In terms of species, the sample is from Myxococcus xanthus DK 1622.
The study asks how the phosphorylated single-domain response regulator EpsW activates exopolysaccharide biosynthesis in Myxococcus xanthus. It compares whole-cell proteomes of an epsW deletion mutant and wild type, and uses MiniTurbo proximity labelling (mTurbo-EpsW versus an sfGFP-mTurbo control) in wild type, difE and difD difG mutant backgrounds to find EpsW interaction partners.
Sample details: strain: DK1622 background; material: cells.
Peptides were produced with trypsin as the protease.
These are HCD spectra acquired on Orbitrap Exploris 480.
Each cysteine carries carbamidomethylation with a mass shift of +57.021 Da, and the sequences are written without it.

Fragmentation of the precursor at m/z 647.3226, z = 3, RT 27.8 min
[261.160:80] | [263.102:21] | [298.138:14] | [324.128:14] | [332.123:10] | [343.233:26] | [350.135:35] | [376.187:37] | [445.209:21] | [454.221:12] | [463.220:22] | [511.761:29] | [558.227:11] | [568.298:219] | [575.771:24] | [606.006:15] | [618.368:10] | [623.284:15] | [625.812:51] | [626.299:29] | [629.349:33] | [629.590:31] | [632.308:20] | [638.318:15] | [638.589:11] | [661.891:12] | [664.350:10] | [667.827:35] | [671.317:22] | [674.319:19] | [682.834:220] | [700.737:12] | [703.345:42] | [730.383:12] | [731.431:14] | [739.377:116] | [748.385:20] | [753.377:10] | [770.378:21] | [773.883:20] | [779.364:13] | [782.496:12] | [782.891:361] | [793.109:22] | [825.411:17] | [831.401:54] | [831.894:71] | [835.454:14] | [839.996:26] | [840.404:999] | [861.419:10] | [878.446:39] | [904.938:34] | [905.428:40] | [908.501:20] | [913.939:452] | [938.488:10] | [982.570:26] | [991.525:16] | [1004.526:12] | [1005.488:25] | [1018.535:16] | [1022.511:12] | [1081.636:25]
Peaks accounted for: [(840.404, "y15(2+)"), (913.939, "y16(2+)"), (782.891, "y14(2+)"), (682.834, "y12(2+)"), (568.298, "y10(2+)"), (739.377, "y13(2+)"), (261.160, "b2"), (831.894, "y15-17(2+)"), (831.401, "y15-18(2+)"), (625.812, "y11(2+)"), (905.428, "y16-17(2+)"), (878.446, "y7"), (376.187, "b3"), (350.135, "internal FDS"), (904.938, "y16-18(2+)"), (511.761, "y9(2+)"), (1005.488, "y9-17"), (463.220, "b4"), (445.209, "b4-18"), (263.102, "internal FD"), (773.883, "y14-18(2+)"), (674.319, "y12-17(2+)"), (1022.511, "y9"), (730.383, "y6-17"), (618.368, "y5"), (332.123, "internal FDS-18"), (861.419, "y7-17")]
First choice: IFDSLNDLGSMEVSTRR
Certainty: almost certain, 99%
Modified residues: none; Chemical formula: C81H134N24O29S; Monoisotopic mass: 1938.9469 Da; Precursor error: -0.5 ppm; Explained intensity: 81%; Bond coverage: 10 of 16; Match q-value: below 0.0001; Source protein: Pyruvate carboxylase (pyc, Q1D5L2); Protein's organism: Myxococcus xanthus
Probably mixed in: AHDYALVHQDIAAVVEASRPVPVK, charge 4, m/z 647.10; its peaks: b3 324.128, y3 343.233, b5 558.227, b6 671.317, y9 982.570, y10 1081.636